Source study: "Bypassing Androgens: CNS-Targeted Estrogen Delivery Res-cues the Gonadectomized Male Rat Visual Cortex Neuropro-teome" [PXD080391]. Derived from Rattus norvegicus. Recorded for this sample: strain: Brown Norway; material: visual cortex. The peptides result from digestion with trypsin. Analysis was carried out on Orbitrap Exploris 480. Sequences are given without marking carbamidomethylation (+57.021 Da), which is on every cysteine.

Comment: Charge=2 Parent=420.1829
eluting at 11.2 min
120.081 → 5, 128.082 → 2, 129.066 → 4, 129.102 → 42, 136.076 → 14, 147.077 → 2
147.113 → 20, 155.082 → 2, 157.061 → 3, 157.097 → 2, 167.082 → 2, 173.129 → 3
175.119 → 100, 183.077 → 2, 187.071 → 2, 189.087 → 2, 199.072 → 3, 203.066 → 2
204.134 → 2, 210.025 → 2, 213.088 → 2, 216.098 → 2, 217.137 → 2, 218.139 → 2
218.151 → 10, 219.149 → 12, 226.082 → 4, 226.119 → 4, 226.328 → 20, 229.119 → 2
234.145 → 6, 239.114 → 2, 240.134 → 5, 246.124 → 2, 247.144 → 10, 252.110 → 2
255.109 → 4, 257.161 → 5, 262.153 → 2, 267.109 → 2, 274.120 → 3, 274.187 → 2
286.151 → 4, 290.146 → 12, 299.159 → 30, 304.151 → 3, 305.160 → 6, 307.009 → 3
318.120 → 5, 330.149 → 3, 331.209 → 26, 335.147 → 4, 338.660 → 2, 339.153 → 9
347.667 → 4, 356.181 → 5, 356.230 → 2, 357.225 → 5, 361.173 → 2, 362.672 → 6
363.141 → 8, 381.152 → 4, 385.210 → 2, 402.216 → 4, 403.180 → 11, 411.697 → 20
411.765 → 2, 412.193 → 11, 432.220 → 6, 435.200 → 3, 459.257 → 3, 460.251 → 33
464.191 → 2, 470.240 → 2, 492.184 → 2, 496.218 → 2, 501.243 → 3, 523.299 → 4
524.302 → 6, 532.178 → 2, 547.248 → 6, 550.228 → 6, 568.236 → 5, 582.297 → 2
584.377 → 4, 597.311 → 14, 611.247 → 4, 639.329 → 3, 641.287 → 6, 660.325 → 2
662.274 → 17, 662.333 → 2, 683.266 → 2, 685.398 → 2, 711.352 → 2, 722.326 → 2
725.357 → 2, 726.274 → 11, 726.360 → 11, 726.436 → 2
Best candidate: IDDM(ox)SSR
Conf.: almost certain
Alternative assignments: none found
Molecular formula: C31H54N10O15S
Calculated monoisotopic mass: 838.3491 Da
Error: +2.6 ppm
Intensity explained: 22%
Bond coverage: 5 of 6
Source protein: Heat shock factor-binding protein 1 (Hsbp1, Q8K3X8)
Residues: 38-44
Species: Rattus norvegicus
Order not shown by the fragments: M4-S5
Peak assignments: {"175.119": "y1", "229.119": "b2", "262.153": "y2", "432.220": "y4-CH4SO", "496.218": "y4", "547.248": "y5-CH4SO", "611.247": "y5", "662.274": "y6-CH4SO", "726.274": "y6"}